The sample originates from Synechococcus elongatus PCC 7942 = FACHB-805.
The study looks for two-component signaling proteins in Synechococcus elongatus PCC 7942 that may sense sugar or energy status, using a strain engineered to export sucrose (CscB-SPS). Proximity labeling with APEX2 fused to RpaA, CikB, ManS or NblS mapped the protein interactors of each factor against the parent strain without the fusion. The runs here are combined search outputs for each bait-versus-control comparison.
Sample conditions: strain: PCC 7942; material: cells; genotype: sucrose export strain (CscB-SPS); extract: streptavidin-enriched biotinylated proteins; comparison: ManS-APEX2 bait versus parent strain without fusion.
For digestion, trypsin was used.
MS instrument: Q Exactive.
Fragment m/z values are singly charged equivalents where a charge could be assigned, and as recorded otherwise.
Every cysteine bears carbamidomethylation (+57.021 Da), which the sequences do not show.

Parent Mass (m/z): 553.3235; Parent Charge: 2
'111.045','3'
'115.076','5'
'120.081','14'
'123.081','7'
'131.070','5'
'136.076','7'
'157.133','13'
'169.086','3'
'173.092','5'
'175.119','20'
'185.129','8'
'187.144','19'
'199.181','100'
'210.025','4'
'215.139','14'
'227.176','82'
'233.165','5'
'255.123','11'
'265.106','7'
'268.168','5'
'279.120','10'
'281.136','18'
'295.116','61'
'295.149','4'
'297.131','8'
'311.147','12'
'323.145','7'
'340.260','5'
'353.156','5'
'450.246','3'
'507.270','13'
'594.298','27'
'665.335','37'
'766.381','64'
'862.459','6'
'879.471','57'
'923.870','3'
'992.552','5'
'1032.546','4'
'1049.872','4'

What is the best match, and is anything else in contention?
ILLTASGGAFR [0.99]

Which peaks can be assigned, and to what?
120.08 Imm-F
173.09 int TA
175.12 y1
187.14 int LT-CO
199.18 a2
215.14 int LT
227.18 b2
340.26 b3
450.25 y4
507.27 y5
594.30 y6
665.34 y7
766.38 y8
879.47 y9
992.55 y10